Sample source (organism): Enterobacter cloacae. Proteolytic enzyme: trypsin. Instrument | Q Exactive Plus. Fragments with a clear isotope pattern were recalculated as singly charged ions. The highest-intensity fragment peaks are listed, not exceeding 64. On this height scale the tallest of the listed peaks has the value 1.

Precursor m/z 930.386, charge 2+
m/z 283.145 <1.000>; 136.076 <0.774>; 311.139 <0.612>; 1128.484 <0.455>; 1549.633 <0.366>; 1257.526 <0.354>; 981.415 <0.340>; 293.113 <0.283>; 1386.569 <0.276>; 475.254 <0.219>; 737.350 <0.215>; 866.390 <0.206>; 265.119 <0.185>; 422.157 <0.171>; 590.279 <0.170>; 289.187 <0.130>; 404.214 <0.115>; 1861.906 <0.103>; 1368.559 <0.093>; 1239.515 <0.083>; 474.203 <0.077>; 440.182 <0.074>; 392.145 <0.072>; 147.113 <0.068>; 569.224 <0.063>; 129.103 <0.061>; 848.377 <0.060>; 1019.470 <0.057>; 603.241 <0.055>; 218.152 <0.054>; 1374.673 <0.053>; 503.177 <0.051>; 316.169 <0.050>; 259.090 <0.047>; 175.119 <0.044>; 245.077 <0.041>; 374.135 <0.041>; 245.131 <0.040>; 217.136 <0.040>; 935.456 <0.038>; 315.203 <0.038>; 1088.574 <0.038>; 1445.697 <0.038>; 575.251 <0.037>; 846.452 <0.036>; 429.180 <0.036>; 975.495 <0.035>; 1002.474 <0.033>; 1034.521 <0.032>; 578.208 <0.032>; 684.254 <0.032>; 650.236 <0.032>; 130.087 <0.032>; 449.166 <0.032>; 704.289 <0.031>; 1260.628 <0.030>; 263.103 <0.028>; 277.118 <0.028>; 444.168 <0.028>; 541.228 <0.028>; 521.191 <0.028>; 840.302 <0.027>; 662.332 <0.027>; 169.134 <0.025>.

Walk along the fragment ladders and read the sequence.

For the precursor at m/z 930.386 in charge state 2+, the neutral mass is 1858.757 Da.

y-ion series, C-terminus onward, starting at 19.018 (water plus a proton):
y1 147.113: +128.095 = K
y2 218.152: +71.039 = A
y3 289.187: +71.035 = A
y4 404.214: +115.027 = D
y5 475.254: +71.040 = A
y6 590.279: +115.025 = D
y7 737.350: +147.071 = F
y8 866.390: +129.040 = E
y9 981.415: +115.025 = D
y10 1128.484: +147.069 = F
y11 1257.526: +129.042 = E
y12 1386.569: +129.043 = E
y13 1549.633: +163.064 = Y
Interval from the last y ion to the full peptide (MH+): 310.13 = possibly F + Y

b series, N-terminal residue first, counted from a proton (1.007):
b2 311.139: +310.132 = possibly F + Y
b3 474.203: +163.064 = Y
b4 603.241: +129.038 = E

These steps get as far as [310.132]YEEFDEFDADAAK, leaving the gaps open.

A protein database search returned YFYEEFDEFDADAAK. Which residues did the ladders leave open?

YF weighs 310.132, for the gap of 310.132.
The peptide's calculated mass is 1858.757 Da.

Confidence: very strong, 99%
Fragment matches: y1-H2O+ at 129.103, y1-NH3+ at 130.087, Imm-Y at 136.076, y1+ at 147.113, y2+ at 218.152, internal-DE at 245.077, internal-EE at 259.090, internal-FD at 263.103, internal-YE-CO at 265.119, internal-EF at 277.118, a2+ at 283.145, y3+ at 289.187, internal-YE at 293.113, b2+ at 311.139, internal-EFD-H2O at 374.135, internal-EFD at 392.145, y4+ at 404.214, internal-YEE at 422.157, internal-FYE at 440.182, internal-FDAD at 449.166, b3+ at 474.203, y5+ at 475.254, internal-EEFD at 521.191, internal-FYEE at 569.224, a4+ at 575.251, y6+ at 590.279, b4+ at 603.241, y7+ at 737.350, y8-H2O+ at 848.377, y8+ at 866.390, y9+ at 981.415, y10+ at 1128.484, y11-H2O+ at 1239.515, y11+ at 1257.526, y12-H2O+ at 1368.559, y12+ at 1386.569, y13+ at 1549.633